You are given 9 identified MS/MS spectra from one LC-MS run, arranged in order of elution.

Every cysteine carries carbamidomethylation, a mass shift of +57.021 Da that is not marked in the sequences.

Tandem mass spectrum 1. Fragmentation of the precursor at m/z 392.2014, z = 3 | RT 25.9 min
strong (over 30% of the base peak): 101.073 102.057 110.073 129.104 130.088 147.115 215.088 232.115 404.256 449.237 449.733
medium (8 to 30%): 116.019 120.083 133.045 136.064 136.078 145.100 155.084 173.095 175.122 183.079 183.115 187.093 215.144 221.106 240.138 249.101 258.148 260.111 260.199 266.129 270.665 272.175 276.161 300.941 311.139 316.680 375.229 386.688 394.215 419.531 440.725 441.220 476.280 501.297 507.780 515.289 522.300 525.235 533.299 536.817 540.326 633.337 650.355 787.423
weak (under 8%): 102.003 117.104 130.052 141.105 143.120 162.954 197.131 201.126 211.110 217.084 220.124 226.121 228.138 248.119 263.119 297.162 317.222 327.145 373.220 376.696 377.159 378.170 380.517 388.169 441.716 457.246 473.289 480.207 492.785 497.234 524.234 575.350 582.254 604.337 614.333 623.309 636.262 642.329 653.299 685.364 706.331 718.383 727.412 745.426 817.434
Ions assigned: 101.073 [Q immonium], 102.057 [E immonium], 110.073 [H immonium], 120.083 [F immonium], 129.104 [y1-H2O], 130.088 [y1-NH3], 133.045 [a1], 147.115 [y1], 232.115 [a2], 258.148 [y2-H2O], 260.111 [b2], 263.119 [b4++], 276.161 [y2], 316.680 [y5-H2O++], 327.145 [b5++], 375.229 [y3], 388.169 [b3], 394.215 [y6++], 441.220 [b7-H2O++], 449.237 [y7-H2O++], 449.733 [y7-NH3++], 497.234 [a4], 507.780 [y8++], 522.300 [y4], 525.235 [b4], 633.337 [y5-NH3], 636.262 [b5-NH3], 650.355 [y5], 653.299 [b5], 787.423 [y6]
Top hit: CVQHQFVEK
Posterior probability: 0.99
Could also be: none close

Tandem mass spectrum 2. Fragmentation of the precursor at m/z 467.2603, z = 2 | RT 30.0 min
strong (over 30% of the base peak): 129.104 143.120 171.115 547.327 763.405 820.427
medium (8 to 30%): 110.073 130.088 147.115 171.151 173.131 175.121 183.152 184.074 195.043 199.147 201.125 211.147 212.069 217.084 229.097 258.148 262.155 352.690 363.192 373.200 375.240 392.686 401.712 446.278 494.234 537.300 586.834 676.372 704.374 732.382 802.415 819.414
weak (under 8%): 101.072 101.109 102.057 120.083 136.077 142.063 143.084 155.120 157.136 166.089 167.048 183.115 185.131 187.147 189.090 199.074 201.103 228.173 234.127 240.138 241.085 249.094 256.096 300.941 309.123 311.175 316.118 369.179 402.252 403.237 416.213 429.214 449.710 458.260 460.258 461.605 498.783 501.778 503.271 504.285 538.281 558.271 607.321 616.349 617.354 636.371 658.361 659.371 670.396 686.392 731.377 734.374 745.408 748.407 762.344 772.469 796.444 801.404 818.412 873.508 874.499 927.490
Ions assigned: 102.057 [E immonium], 143.120 [a2], 171.115 [b2], 175.121 [y1], 240.138 [b3-H2O], 258.148 [b3], 262.155 [y2], 369.179 [b4-H2O], 373.200 [y7-H2O++], 375.240 [y3], 401.712 [y8-H2O++], 446.278 [y4], 458.260 [prec-H2O++], 547.327 [y5], 658.361 [y6-H2O], 676.372 [y6], 763.405 [y7], 802.415 [y8-H2O], 820.427 [y8]
Top hit: IGSETALSR
Posterior probability: 0.99
Could also be: none close

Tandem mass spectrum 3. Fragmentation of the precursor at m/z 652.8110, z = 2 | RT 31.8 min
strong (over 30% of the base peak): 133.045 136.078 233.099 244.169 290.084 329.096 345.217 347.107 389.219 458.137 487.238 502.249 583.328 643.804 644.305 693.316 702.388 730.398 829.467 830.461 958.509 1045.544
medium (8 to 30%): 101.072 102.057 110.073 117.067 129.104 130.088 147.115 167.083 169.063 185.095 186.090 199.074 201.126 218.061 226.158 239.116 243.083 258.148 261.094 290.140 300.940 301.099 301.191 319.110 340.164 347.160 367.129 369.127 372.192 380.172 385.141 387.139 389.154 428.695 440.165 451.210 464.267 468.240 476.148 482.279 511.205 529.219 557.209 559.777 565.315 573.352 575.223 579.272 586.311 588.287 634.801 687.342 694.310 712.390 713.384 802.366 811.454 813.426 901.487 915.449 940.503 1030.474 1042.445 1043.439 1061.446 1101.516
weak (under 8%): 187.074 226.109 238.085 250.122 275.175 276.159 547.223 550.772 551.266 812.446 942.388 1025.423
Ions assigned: 102.057 [a1], 110.073 [H immonium], 129.104 [y1-H2O], 130.088 [y1-NH3], 133.045 [C(cam) immonium], 147.115 [y1], 169.063 [b2-H2O], 187.074 [b2], 218.061 [internal GC], 226.158 [y2-H2O], 239.116 [internal TH], 244.169 [y2], 290.084 [internal CE], 319.110 [a3], 329.096 [b3-H2O], 340.164 [internal THT], 345.217 [y3], 347.107 [b3], 389.154 [internal CEV], 458.137 [b4-H2O], 464.267 [y4-H2O], 476.148 [b4], 482.279 [y4], 487.238 [internal FTHT], 547.223 [a5], 550.772 [y9-H2O++], 551.266 [y9-NH3++], 557.209 [b5-H2O], 559.777 [y9++], 565.315 [y5-H2O], 575.223 [b5], 583.328 [y5], 588.287 [y10++], 643.804 [prec-H2O++], 644.305 [prec-H2O++ isotope], 712.390 [y6-H2O], 730.398 [y6], 811.454 [y7-H2O], 812.446 [y7-NH3], 829.467 [y7], 940.503 [y8-H2O], 942.388 [b8-H2O], 958.509 [y8], 1043.439 [b9-H2O], 1061.446 [b9], 1101.516 [y9-NH3]
Top hit: EGCEVFTHTPK
Posterior probability: 0.99
Could also be: none close
Apparently also in the isolation window: EMGSAQEALNQK, charge 2, m/z 653.32; its peaks: 261.094 [b2], 275.175 [y2], 389.219 [y3], 702.388 [y6], 901.487 [y8], 1045.544 [y10]

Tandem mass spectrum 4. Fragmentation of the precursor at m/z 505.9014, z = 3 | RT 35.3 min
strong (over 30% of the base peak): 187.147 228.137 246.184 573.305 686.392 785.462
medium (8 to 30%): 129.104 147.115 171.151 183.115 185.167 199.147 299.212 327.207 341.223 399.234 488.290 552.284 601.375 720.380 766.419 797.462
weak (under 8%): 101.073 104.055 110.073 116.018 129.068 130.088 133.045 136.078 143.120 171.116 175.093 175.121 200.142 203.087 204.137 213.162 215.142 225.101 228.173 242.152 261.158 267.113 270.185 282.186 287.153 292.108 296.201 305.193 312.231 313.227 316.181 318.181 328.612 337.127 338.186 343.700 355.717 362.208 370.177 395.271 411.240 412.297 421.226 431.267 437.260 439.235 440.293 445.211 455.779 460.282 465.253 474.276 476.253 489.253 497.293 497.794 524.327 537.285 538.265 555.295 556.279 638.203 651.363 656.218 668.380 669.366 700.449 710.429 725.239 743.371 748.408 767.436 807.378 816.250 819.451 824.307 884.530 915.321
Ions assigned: 110.073 [H immonium], 129.104 [y1-H2O], 130.088 [y1-NH3], 133.045 [C(cam) immonium], 147.115 [y1], 204.137 [y2], 261.158 [y3], 267.113 [b2], 318.181 [y4], 328.612 [b5++], 431.267 [y5], 488.290 [y6], 601.375 [y7], 638.203 [b5-H2O], 656.218 [b5], 700.449 [y8], 816.250 [b6], 915.321 [b7]
Top hit: EHNCDCVIGLGGGK
Posterior probability: 0.90
Could also be: none close
Apparently also in the isolation window: GAVVLPNGTGK, charge 2, m/z 506.80; its peaks: 129.068 [b2], 228.137 [b3], 327.207 [b4], 362.208 [y4], 440.293 [b5], 476.253 [y5], 573.305 [y6], 686.392 [y7], 785.462 [y8], 884.530 [y9]

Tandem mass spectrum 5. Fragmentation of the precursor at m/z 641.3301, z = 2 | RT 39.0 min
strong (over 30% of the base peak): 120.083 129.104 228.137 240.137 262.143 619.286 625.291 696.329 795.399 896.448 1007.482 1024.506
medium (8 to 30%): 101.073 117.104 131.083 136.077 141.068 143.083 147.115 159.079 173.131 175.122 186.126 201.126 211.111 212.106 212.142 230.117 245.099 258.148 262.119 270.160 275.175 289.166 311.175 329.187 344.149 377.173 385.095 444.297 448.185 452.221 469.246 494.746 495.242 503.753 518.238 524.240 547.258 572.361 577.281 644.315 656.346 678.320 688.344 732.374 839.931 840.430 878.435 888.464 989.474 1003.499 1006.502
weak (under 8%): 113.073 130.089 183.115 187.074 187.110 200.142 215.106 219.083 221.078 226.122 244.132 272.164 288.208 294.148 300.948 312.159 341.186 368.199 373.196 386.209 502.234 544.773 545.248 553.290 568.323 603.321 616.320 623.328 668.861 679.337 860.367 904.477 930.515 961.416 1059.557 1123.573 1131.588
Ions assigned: 101.073 [Q immonium], 120.083 [F immonium], 129.104 [y1-H2O], 130.089 [y1-NH3], 131.083 [a2], 141.068 [b2-H2O], 147.115 [y1], 159.079 [b2], 173.131 [internal TV-CO], 183.115 [internal TV-H2O], 200.142 [internal VQ-CO], 201.126 [internal TV], 212.106 [internal QT-H2O], 228.137 [internal VQ], 230.117 [internal QT], 240.137 [b3-H2O], 244.132 [y2-H2O], 258.148 [b3], 262.143 [y2], 272.164 [internal TVA], 311.175 [internal TVQ-H2O], 329.187 [internal TVQ], 368.199 [b4-H2O], 377.173 [y3], 386.209 [b4], 469.246 [b5-H2O], 503.753 [y9-H2O++], 524.240 [y4], 553.290 [y10-H2O++], 625.291 [y5], 678.320 [y6-H2O], 696.329 [y6], 795.399 [y7], 878.435 [y8-H2O], 888.464 [b9-NH3], 896.448 [y8], 1006.502 [y9-H2O], 1007.482 [y9-NH3], 1024.506 [y9], 1123.573 [y10]
Top hit: GTVQTVATFDDK
Posterior probability: 0.99
Could also be: none close
Apparently also in the isolation window: ADFNVPM(+15.99)KDGVITNDNR, charge 3, m/z 641.32; its peaks: 175.122 [y1], 187.074 [b2], 289.166 [y2], 448.185 [b4], 518.238 [y4], 547.258 [b5], 619.286 [y5], 644.315 [b6], 732.374 [y6], 1003.499 [y9], 1131.588 [y10]

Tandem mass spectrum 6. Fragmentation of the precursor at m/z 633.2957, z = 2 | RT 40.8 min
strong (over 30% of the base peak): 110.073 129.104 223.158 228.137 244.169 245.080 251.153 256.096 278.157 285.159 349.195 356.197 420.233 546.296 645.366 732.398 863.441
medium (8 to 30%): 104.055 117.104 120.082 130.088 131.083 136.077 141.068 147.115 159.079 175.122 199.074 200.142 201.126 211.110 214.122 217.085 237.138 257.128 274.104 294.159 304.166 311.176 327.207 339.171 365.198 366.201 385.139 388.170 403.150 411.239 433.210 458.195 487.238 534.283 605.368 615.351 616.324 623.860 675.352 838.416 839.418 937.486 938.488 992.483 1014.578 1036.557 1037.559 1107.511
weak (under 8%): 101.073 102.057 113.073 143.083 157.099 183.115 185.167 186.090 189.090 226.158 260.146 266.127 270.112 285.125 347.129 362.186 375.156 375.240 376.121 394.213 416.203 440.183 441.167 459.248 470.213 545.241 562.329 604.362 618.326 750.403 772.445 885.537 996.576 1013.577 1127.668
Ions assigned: 102.057 [E immonium], 104.055 [M immonium], 131.083 [a2], 141.068 [b2-H2O], 159.079 [b2], 175.122 [y1], 256.096 [b3-H2O], 274.104 [b3], 304.166 [y2], 375.156 [a4], 376.121 [internal DEM], 385.139 [b4-H2O], 403.150 [b4], 433.210 [y3], 546.296 [y4], 645.366 [y5], 732.398 [y6], 863.441 [y7], 992.483 [y8], 1107.511 [y9]
Top hit: GTDEMSVIEER
Posterior probability: 0.99
Could also be: none close
Apparently also in the isolation window: VQVVYGGADISR, charge 2, m/z 632.35; its peaks: 228.137 [b2], 327.207 [b3], 375.240 [y3], 618.326 [y6], 675.352 [y7], 838.416 [y8], 937.486 [y9], 1036.557 [y10]

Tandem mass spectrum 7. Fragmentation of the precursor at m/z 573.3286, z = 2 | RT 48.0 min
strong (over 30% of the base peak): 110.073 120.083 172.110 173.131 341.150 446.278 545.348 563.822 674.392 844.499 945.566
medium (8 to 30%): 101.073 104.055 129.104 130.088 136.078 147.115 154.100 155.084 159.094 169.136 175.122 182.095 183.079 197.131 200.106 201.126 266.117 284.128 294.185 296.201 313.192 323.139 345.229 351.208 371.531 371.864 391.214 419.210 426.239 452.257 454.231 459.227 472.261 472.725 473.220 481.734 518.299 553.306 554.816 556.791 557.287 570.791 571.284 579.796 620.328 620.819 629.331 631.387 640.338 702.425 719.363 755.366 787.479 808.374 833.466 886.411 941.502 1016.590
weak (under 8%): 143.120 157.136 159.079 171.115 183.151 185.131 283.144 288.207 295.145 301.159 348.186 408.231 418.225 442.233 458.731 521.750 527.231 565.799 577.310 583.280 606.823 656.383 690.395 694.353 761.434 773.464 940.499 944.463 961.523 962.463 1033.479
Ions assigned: 101.073 [Q immonium], 104.055 [M immonium], 157.136 [a2], 175.122 [y1], 185.131 [b2], 288.207 [y2], 313.192 [b3], 408.231 [y7-H2O++], 472.261 [y8-H2O++], 518.299 [y4], 631.387 [y5], 702.425 [y6], 833.466 [y7], 961.523 [y8]
Top hit: LAQMAITELR
Posterior probability: 0.90
Could also be: none close
Apparently also in the isolation window: QGIHPEYHPVVFMDSTTGFK, charge 4, m/z 573.29; its peaks: 147.115 [y1], 294.185 [y2], 351.208 [y3], 452.257 [y4], 553.306 [y5], 640.338 [y6], 755.366 [y7], 886.411 [y8], 962.463 [b8], 1033.479 [y9]

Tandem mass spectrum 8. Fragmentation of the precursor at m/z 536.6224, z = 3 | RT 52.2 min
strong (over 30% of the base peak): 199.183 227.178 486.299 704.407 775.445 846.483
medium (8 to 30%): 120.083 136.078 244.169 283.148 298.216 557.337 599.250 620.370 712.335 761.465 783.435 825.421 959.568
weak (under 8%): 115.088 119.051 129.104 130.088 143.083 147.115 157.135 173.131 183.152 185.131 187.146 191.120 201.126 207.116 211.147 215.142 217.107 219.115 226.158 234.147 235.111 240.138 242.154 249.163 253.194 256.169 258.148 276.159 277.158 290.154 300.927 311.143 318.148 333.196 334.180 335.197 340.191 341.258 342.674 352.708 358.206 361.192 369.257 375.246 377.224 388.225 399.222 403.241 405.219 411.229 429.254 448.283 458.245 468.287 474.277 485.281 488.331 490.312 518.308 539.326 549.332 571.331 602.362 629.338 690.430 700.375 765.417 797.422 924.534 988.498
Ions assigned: 129.104 [y1-H2O], 130.088 [y1-NH3], 136.078 [Y immonium], 147.115 [y1], 234.147 [y2], 335.197 [y3], 448.283 [y4], 549.332 [y5], 599.250 [b5], 602.362 [y6-H2O], 620.370 [y6], 712.335 [b6], 783.435 [y7], 797.422 [a7], 825.421 [b7]
Top hit: DDRPDLLYATLTSK
Posterior probability: 0.99
Could also be: none close
Apparently also in the isolation window: LLAAFAPIEK, charge 2, m/z 536.83; its peaks: 227.178 [b2], 276.159 [y2], 298.216 [b3], 369.257 [b4], 486.299 [y4], 557.337 [y5], 704.407 [y6], 775.445 [y7], 846.483 [y8], 959.568 [y9]

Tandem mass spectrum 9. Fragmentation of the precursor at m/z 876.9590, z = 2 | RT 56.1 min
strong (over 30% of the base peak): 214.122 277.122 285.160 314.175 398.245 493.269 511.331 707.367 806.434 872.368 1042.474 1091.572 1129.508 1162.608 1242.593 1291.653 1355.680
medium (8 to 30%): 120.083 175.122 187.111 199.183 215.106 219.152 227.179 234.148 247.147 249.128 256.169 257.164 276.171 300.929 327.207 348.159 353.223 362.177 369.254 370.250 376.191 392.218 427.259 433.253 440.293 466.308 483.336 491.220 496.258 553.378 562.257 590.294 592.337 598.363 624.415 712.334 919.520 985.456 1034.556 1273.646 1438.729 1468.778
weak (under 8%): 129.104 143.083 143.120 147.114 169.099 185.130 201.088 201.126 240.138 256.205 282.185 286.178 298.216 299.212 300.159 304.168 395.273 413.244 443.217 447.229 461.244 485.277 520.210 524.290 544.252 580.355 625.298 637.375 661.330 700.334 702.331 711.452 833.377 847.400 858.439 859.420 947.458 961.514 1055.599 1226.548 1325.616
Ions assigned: 143.083 [b2], 175.122 [y1], 214.122 [b3], 256.169 [internal AAL], 257.164 [a4], 276.171 [y2], 285.160 [b4], 298.216 [internal ALI], 327.207 [internal AAAL], 369.254 [internal AALI], 370.250 [a5], 398.245 [b5], 483.336 [a6], 496.258 [y4], 511.331 [b6], 624.415 [b7], 625.298 [y5], 711.452 [b8], 712.334 [y6], 872.368 [y7], 985.456 [y8], 1042.474 [y9], 1129.508 [y10], 1242.593 [y11], 1355.680 [y12], 1468.778 [y13]
Top hit: AAAALILSGLCSEGYTR
Posterior probability: 0.90
Could also be: none close
Apparently also in the isolation window: VDVFEAGDIVDVTGTSK, charge 2, m/z 876.45; its peaks: 147.114 [y1], 215.106 [b2], 234.148 [y2], 314.175 [b3], 392.218 [y4], 461.244 [b4], 493.269 [y5], 590.294 [b5], 592.337 [y6], 661.330 [b6], 707.367 [y7], 806.434 [y8], 833.377 [b8], 919.520 [y9], 1034.556 [y10], 1091.572 [y11], 1162.608 [y12], 1291.653 [y13], 1438.729 [y14]

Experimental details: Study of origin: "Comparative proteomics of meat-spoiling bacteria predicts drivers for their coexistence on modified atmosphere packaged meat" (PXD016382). Experimental condition: material: bacterial cells; medium: meat simulation medium; time: exponential growth phase. Protein digestion was performed with trypsin. Data were collected with HCD fragmentation on Q Exactive HF-X.